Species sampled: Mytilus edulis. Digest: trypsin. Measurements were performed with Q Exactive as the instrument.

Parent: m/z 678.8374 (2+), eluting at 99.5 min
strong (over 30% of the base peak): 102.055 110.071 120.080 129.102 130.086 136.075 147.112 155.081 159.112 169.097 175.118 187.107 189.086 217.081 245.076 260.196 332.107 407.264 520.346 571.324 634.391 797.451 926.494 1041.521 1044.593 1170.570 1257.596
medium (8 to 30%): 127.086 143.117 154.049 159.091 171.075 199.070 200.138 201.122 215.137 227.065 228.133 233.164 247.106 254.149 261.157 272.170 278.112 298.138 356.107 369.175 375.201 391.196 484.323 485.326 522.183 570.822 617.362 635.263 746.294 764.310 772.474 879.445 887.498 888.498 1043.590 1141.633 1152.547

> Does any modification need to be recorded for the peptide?
None to report.

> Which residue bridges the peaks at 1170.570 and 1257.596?
It works out to 87.026, which fits serine (S) (residue mass 87.032).

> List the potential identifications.
VSEDEYNLFLK (0.99)

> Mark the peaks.
imm E 102.055; imm F 120.080; y1-18 129.102; y1-17 130.086; imm Y 136.075; y1 147.112; a2 159.112; b2-18 169.097; b2 187.107; int SE-28 189.086; int SE-18 199.070; int NL-28 200.138; int SE 217.081; int ED-18 227.065; int NL 228.133; int LF-28 233.164; int ED 245.076; y2 260.196; int LF 261.157; int YN 278.112; b3-18 298.138; int SED 332.107; int NLF 375.201; int YNL 391.196; y3 407.264; y4 520.346; int DEYN 522.183; y5-17 617.362; y5 634.391; y6 797.451; y7 926.494; y8 1041.521; y9-18 1152.547; y9 1170.570; y10 1257.596

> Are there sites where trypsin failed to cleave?
None present.

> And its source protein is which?
Small ribosomal subunit protein uS9m (MEDL_66550, A0A8S3VC88), residues 225 to 235.

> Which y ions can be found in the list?
y1, y2, y3, y4, y5, y6, y7, y8, y9 and y10.